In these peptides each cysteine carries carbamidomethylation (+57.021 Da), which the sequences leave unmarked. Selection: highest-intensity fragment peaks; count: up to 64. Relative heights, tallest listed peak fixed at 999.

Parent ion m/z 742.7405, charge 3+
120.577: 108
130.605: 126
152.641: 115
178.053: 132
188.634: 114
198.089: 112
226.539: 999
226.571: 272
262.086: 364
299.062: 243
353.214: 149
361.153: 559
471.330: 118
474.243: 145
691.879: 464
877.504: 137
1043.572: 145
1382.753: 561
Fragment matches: y4 (471.330), y9 (1043.572), y12 (1382.753), y12++ (691.879), b2 (262.086), b3 (361.153), b4 (474.243), b2-CH4SO (198.089)
Peptide: M[+15.9949]NVILGSIPLEGEEKEPVKK [good]
Calculated monoisotopic mass: 2225.1977 Da
Explained intensity: 51%
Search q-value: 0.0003
Measured neutral mass: 2225.200 Da
Stretches of unproven order: M1-N2, L5-I8, P9-E11, G12-E16, P17-K20

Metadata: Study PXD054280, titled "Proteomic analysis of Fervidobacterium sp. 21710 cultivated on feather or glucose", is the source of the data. Conditions of this sample: organism: Fervidobacterium sp; strain: DSM 21710; genome: CP126500. Digestion: trypsin. The instrument was Orbitrap Exploris 480.